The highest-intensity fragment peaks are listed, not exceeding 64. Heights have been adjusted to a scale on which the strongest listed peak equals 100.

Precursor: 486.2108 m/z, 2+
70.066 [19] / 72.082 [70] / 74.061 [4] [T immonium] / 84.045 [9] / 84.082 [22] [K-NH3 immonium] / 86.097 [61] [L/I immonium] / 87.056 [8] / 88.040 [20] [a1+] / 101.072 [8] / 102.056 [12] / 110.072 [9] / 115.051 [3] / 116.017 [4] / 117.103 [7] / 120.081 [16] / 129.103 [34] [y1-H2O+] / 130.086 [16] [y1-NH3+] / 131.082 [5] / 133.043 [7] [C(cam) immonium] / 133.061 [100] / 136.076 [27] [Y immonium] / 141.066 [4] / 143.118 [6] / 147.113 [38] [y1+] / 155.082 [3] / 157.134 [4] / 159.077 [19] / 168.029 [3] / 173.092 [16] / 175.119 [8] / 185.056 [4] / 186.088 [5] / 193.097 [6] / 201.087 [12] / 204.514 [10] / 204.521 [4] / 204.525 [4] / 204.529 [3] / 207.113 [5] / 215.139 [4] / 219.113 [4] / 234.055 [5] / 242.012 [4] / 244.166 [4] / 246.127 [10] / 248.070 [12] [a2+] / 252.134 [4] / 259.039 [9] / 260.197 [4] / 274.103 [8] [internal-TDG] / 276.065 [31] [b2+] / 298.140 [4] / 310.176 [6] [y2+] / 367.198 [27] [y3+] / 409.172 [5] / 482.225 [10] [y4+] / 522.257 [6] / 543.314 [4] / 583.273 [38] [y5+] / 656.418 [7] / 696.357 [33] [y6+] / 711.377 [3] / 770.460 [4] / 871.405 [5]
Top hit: DC[Carbamidomethyl]LTDGYK
ID confidence: 99%
Also possible: none close
Modified residues: carbamidomethylation on C2; Molecular formula: C40H62N10O16S; Monoisotopic mass: 970.4066 Da; Mass error: +0.5 ppm; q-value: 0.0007; Cleavage: one end was not made by the enzyme

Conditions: Enzymatic digestion was performed using trypsin. Note that the instrument was Q Exactive.